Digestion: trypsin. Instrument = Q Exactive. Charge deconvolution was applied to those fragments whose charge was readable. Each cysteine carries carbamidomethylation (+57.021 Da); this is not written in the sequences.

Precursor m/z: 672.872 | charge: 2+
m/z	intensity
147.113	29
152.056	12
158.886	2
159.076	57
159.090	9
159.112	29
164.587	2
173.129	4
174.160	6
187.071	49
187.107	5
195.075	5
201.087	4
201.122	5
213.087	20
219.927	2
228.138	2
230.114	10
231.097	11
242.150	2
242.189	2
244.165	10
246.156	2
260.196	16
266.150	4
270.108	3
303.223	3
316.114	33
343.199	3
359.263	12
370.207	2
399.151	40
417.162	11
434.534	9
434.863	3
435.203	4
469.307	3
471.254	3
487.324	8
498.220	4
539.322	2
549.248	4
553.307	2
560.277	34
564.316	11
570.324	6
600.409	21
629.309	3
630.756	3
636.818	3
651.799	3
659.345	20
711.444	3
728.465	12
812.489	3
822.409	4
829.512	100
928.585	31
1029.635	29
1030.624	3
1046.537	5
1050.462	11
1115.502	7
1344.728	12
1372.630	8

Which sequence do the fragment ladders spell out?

With a charge of 2+, the precursor at m/z 672.872 amounts to 1343.729 Da as a neutral molecule.

y ions read from the C-terminal end; the starting point is water plus a proton (19.018):
y1 147.113: +128.095 = K
y2 260.196: +113.083 = L/I
y3 359.263: +99.067 = V
y4 487.324: +128.061 = Q
y5 600.409: +113.085 = L/I
y6 728.465: +128.056 = Q
y7 829.512: +101.047 = T
y8 928.585: +99.073 = V
y9 1029.635: +101.050 = T
Going from the last y ion to the whole peptide (MH+): 315.10 = a stretch that the mass alone does not identify

b series, reading in from the N-terminus, initial value a proton (1.007):
b 187.071: +186.064 = maybe W, or A + D, or E + G; order not shown
b 316.114: +129.043 = E
b 417.162: +101.048 = T

Combined: [186.064 Da]ETVTQLQVLK. These steps give only the mass of each gap. Leu and Ile weigh the same, so both are written L.

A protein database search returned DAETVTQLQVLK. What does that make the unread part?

DA weighs 186.064, for the gap of 186.064.
Calculated mass 1343.730 Da; observed 1343.729 Da.

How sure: firm, 99%
Peak identities: y7 = 829.512, a2 = 159.076, b2 = 187.071, b4-H2O = 399.151, b3 = 316.114, y8 = 928.585, y1 = 147.113, y9 = 1029.635, y5 = 600.409, int. ET-H2O = 213.087, y2 = 260.196, y3 = 359.263, prec = 1344.728, y6 = 728.465, int. ET = 231.097, b4 = 417.162, int. TQ = 230.114, y4 = 487.324, int. TV = 201.122, b5-H2O = 498.220, int. TV-CO = 173.129, int. AE = 201.087, int. TQLQ = 471.254, y6-NH3 = 711.444, int. TQL = 343.199, y7-NH3 = 812.489, int. QL = 242.150, int. QLQ = 370.207